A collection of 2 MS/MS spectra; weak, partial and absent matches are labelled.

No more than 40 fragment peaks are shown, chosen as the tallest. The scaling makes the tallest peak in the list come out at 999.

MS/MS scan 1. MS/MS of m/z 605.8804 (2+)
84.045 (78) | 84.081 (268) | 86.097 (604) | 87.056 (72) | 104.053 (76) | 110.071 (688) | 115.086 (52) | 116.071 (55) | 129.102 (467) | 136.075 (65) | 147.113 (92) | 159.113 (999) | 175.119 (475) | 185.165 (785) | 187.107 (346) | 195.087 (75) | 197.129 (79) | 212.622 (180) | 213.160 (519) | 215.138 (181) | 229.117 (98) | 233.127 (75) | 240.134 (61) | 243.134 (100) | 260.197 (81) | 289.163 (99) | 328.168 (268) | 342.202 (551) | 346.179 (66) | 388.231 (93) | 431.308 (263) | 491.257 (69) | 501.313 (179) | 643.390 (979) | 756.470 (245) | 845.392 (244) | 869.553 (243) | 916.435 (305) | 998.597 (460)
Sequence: LVELIPDKKR
Posterior probability: 50%
Other candidates: IVELIPDKKR (confidence 50%)
What each peak is, assuming the first:
84.045 (78) "imm(E-H2O)" | 84.081 (268) "imm(K-NH3)" | 86.097 (604) "imm(L/I)" | 87.056 (72) "?" | 104.053 (76) "?" | 110.071 (688) "?" | 115.086 (52) "?" | 116.071 (55) "?" | 129.102 (467) "?" | 136.075 (65) "?" | 147.113 (92) "?" | 159.113 (999) "?" | 175.119 (475) "y1" | 185.165 (785) "a2" | 187.107 (346) "?" | 195.087 (75) "?" | 197.129 (79) "?" | 212.622 (180) "?" | 213.160 (519) "b2" | 215.138 (181) "EL-CO internal" | 229.117 (98) "VE internal" | 233.127 (75) "?" | 240.134 (61) "?" | 243.134 (100) "EL internal" | 260.197 (81) "?" | 289.163 (99) "?" | 328.168 (268) "?" | 342.202 (551) "b3" | 346.179 (66) "?" | 388.231 (93) "?" | 431.308 (263) "y3" | 491.257 (69) "?" | 501.313 (179) "?" | 643.390 (979) "y5" | 756.470 (245) "y6" | 845.392 (244) "?" | 869.553 (243) "y7" | 916.435 (305) "?" | 998.597 (460) "y8"

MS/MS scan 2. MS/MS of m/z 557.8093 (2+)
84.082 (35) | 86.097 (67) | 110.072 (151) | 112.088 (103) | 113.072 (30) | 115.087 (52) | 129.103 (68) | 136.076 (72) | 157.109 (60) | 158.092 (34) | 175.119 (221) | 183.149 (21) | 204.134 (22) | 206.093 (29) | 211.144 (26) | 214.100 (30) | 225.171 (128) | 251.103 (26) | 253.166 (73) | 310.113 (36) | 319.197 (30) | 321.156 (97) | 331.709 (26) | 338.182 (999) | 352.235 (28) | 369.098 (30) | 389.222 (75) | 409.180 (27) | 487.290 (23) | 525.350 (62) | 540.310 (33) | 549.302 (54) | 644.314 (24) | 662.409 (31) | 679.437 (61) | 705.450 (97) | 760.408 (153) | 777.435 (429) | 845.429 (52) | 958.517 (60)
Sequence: RLVVGHDYR
Posterior probability: 50%
Other candidates: RIVVGHDYR (confidence 50%)
What each peak is, assuming the first:
84.082 (35) "?" | 86.097 (67) "imm(L/I)" | 110.072 (151) "imm(H)" | 112.088 (103) "imm(R-NH3)" | 113.072 (30) "?" | 115.087 (52) "?" | 129.103 (68) "?" | 136.076 (72) "imm(Y)" | 157.109 (60) "y1-H2O" | 158.092 (34) "y1-NH3" | 175.119 (221) "y1" | 183.149 (21) "?" | 204.134 (22) "?" | 206.093 (29) "?" | 211.144 (26) "?" | 214.100 (30) "?" | 225.171 (128) "?" | 251.103 (26) "?" | 253.166 (73) "b2-NH3" | 310.113 (36) "GHD internal" | 319.197 (30) "?" | 321.156 (97) "y2-NH3" | 331.709 (26) "b6++" | 338.182 (999) "y2" | 352.235 (28) "b3-NH3" | 369.098 (30) "?" | 389.222 (75) "b7++" | 409.180 (27) "VGHD internal" | 487.290 (23) "?" | 525.350 (62) "b5" | 540.310 (33) "?" | 549.302 (54) "?" | 644.314 (24) "?" | 662.409 (31) "b6" | 679.437 (61) "?" | 705.450 (97) "?" | 760.408 (153) "b7-NH3" | 777.435 (429) "b7" | 845.429 (52) "y7" | 958.517 (60) "y8"

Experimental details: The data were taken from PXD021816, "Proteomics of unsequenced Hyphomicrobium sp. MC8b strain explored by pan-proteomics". The sample was sourced from Hyphomicrobium sp. MC8b. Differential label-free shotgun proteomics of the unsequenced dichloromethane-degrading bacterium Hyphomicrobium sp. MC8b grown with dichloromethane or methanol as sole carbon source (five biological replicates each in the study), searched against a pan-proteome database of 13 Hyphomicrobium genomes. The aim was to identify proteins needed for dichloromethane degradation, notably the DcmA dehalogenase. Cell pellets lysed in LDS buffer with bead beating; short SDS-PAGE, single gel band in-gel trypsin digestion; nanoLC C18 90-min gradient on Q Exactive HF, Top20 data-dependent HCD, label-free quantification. Sample details: strain: MC8b; material: cells; medium: mineral minimal medium; time: exponential phase; genome: PRJEB40967. The protein sample was treated with trypsin for digestion. Run on Q Exactive HF.